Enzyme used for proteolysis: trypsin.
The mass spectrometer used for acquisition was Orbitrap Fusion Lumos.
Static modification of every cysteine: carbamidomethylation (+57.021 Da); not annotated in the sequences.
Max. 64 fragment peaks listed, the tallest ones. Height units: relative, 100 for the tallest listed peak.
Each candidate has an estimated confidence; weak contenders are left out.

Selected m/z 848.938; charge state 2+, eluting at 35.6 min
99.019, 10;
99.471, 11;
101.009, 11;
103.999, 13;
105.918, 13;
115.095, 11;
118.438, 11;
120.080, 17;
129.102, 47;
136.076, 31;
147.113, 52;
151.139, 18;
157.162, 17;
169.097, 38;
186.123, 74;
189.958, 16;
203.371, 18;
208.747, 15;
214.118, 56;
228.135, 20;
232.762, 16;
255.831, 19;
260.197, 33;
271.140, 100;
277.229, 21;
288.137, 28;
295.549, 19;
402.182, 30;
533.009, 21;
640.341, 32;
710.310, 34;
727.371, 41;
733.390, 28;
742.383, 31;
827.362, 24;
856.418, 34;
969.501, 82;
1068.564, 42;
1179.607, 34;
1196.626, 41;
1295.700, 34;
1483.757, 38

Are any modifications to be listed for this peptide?
No, there is none to report.

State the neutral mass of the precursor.
A neutral mass of 1695.861 Da follows from (m/z − 1.00728) × 2.

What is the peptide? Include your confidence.
1. NVGMVQVLESHQDIK [0.99]

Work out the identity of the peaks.
129.102 → y1-H2O
147.113 → y1
186.123 → a2
214.118 → b2
228.135 → internal VQ
260.197 → y2
271.140 → b3
288.137 → internal VGM
402.182 → b4
640.341 → y5
727.371 → y6
742.383 → y13++
856.418 → y7
969.501 → y8
1068.564 → y9
1179.607 → y10-NH3
1196.626 → y10
1295.700 → y11
1483.757 → y13

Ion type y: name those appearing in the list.
y1, y2, y5, y6, y7, y8, y9, y10, y11 and y13.

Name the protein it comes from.
TonB-dependent receptor (CTI16_01090, A0AAJ3RJ62), residues 256 to 270 (shared; other genes: 3).

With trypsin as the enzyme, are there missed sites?
No site was missed.

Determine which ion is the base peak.
m/z: 271.140 | Ion: b3 | Description: the first 3 residues (NVG), charge 1+